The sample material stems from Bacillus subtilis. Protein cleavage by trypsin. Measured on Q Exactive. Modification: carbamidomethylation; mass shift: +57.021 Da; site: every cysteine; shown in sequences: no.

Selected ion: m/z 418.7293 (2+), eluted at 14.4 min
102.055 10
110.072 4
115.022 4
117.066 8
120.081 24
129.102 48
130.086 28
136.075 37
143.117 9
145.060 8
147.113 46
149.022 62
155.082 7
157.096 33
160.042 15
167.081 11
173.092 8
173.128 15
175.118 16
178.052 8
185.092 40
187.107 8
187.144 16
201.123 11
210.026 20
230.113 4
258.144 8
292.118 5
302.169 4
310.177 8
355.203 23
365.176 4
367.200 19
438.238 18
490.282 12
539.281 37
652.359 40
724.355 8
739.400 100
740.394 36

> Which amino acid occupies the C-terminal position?
Lysine, K.

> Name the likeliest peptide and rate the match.
PSITAGYK
Match probability: 0.99
Other contenders: none

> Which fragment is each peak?
739.400 (y_7) | 129.102 (y_1-H2O) | 147.113 (y_1) | 652.359 (y_6) | 185.092 (b_2) | 539.281 (y_5) | 136.075 (imm. Y) | 157.096 (a_2) | 130.086 (y_1-NH3) | 367.200 (y_3) | 438.238 (y_4) | 173.128 (int SI-CO) | 201.123 (int SI) | 167.081 (b_2-H2O) | 310.177 (y_2) | 173.092 (int TA) | 155.082 (int TA-H2O) | 230.113 (int TAG) | 302.169 (int SIT)

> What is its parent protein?
Bacillopeptidase F (bpr, P16397), residues 632 to 639.

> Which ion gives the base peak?
Ion: y_7. m/z: 739.400. Corresponds to the last 7 residues (SITAGYK), charge 1+.